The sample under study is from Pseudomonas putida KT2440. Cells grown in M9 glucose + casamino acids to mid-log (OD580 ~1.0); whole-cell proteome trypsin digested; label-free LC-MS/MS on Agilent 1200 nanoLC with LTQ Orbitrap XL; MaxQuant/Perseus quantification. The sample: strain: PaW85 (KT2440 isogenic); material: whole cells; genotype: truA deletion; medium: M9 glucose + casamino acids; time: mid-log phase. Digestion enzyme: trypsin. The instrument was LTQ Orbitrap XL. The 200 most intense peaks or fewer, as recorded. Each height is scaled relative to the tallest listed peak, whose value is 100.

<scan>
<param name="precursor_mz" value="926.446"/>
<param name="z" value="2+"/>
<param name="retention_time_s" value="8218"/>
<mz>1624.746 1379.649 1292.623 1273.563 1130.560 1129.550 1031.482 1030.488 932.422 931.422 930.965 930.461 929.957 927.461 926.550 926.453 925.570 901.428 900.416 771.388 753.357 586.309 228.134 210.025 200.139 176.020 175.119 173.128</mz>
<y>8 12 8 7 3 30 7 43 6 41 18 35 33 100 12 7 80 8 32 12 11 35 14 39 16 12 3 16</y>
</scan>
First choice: NLGSTSYVVC(+57.02)GQPQWR [99%]
Modifications: carbamidomethylation on C10 | Chemical formula: C80H122N24O25S | Monoisotopic mass: 1850.8734 Da | Share of listed intensity explained: 36% | Bonds covered: 9 of 15 | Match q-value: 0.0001 | Neutral mass: 1850.877 Da | Stretches of unproven order: N1-L2, G3-T5, G11-Q12, P13-W15
Assignments: y1 175.119, a2 200.139, b2 228.134, y4 586.309, y6 771.388, y7 931.422, y7 iso1 932.422, y8 1030.488, y9 1129.550, y9 iso1 1130.560, y10 1292.623, y11 1379.649, y14 1624.746